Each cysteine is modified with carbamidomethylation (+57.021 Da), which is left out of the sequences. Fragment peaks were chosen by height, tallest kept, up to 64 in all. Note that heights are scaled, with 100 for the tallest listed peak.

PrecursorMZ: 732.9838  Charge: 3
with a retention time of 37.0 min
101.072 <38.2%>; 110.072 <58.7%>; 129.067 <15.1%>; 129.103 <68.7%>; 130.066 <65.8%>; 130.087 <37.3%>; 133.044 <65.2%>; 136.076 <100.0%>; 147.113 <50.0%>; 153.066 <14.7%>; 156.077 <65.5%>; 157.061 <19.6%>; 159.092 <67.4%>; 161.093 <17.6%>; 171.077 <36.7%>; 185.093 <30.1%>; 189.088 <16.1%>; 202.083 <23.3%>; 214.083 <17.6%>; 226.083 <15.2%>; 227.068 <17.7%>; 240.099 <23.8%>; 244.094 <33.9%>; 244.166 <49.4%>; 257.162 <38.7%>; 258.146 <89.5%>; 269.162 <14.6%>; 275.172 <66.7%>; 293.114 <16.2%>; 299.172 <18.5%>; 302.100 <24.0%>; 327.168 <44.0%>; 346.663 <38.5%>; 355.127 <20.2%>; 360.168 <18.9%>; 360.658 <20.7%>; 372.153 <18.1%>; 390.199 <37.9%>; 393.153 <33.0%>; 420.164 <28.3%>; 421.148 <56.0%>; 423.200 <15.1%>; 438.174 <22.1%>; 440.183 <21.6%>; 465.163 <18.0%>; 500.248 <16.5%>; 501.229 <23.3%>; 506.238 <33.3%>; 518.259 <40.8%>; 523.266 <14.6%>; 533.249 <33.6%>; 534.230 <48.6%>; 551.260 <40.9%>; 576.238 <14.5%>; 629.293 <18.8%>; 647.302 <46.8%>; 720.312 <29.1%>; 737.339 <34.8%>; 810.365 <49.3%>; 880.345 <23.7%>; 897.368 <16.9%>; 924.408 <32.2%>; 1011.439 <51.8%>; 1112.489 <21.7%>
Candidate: QDGHLWCSTTSNYEQDQK (prob. 0.99)
Theoretical neutral mass: 2195.9178 Da; Cleavages seen: 14 of 17; Source protein: Fibronectin (FN1, Q28377); Position in protein: 380-397
Interpreted peaks: 147.113 is y1; 275.172 is y2; 390.199 is y3; 518.259 is y4; 647.302 is y5; 810.365 is y6; 924.408 is y7; 1011.439 is y8; 1112.489 is y9; 244.094 is b2; 438.174 is b4; 551.260 is b5; 737.339 is b6; 897.368 is b7; 129.103 is y1-H2O; 130.087 is y1-NH3; 257.162 is y2-H2O; 258.146 is y2-NH3; 500.248 is y4-H2O; 501.229 is y4-NH3; 629.293 is y5-H2O; 226.083 is b2-H2O; 227.068 is b2-NH3; 420.164 is b4-H2O; 421.148 is b4-NH3; 533.249 is b5-H2O; 534.230 is b5-NH3; 720.312 is b6-NH3; 360.168 is b6-H2O^2; 360.658 is b6-NH3^2; 880.345 is b7-NH3; 440.183 is b7-H2O^2; 101.072 is a1; 523.266 is a5; 161.093 is int(ST-CO); 171.077 is int(ST-H2O); 189.088 is int(ST); 202.083 is int(SN); 293.114 is int(YE); 372.153 is int(QDQ); 423.200 is int(DGHL); 110.072 is immonium H; 133.044 is immonium C(cam); 136.076 is immonium Y; 159.092 is immonium W

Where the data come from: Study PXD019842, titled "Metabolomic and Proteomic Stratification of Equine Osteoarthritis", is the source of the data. Species: Equus caballus. Recorded for this sample: material: synovial fluid; extract: ProteoMiner depleted. Proteolysis was carried out with trypsin. The experiment used Q Exactive as its mass spectrometer.